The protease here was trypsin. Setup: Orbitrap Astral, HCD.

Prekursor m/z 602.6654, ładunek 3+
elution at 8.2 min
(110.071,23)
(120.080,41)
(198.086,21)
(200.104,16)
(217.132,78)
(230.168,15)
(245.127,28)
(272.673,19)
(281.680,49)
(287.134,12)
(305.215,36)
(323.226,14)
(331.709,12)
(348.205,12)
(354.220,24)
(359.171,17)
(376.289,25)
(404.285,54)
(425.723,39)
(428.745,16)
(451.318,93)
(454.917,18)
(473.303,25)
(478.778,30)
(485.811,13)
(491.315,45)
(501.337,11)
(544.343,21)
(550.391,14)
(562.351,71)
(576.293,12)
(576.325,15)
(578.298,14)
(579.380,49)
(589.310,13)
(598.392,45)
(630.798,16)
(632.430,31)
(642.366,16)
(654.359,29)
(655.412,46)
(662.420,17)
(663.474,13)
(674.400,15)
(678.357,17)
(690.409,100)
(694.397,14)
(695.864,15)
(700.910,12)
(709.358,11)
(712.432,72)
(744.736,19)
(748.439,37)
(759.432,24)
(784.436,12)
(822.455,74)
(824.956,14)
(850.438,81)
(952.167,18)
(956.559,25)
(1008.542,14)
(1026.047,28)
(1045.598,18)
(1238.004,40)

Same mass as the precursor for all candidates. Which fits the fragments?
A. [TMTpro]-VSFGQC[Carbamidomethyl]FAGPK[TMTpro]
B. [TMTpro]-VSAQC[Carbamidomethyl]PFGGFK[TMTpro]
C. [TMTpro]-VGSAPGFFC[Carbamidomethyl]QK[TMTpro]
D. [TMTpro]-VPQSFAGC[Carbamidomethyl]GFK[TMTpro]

B, i.e. [TMTpro]-VSAQC[Carbamidomethyl]PFGGFK[TMTpro]. Matched ions (b and y): 3 for A, 11 for B, 3 for C and 6 for D.

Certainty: 99%
Annotated peaks: 120.080 imm(F), 200.104 internal AQ, 217.132 internal PF-CO, 245.127 internal PF, 287.134 internal SAQ, 305.215 intact tag, 348.205 y4-NH3++, 359.171 internal PFGG, 376.289 a1+, 404.285 b1+, 451.318 y1+, 473.303 b2-H2O+, 478.778 y6++, 491.315 b2+, 544.343 b3-H2O+, 562.351 b3+, 598.392 y2+, 655.412 y3+, 662.420 a4+, 690.409 b4+, 712.432 y4+, 850.438 b5+, 956.559 y6+